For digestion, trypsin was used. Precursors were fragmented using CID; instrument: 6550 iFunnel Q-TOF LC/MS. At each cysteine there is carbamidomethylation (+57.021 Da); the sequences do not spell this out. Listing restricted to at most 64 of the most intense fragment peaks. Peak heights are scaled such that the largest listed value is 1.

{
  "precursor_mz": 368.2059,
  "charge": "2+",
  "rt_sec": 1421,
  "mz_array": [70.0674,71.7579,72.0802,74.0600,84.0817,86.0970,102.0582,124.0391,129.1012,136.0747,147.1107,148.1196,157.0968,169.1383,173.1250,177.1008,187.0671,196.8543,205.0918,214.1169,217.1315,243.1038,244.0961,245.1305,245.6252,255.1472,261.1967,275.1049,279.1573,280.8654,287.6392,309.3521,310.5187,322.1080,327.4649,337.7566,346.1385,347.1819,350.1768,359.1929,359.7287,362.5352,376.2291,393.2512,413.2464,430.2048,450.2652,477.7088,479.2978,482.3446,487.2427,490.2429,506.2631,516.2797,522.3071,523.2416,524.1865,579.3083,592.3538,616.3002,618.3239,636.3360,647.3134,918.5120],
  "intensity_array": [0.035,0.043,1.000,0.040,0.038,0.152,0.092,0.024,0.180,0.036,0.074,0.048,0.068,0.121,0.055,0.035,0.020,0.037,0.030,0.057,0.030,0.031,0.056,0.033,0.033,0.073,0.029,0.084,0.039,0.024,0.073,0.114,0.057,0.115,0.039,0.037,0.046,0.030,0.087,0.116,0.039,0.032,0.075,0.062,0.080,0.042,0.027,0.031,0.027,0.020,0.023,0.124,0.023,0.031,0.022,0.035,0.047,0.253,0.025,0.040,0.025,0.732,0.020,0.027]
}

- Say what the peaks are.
  y1 147.1107
y3 393.2512
y4 450.2652
y5 579.3083
y6 636.3360
b2 157.0968
y3-NH3 376.2291
y6-H2O 618.3239
a2 129.1012
prec-H2O^2+ 359.1929
imm(V) 72.0802
imm(K-NH3) 84.0817

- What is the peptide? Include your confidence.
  {"VGEGFVK": 0.98}

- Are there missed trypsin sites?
  None present.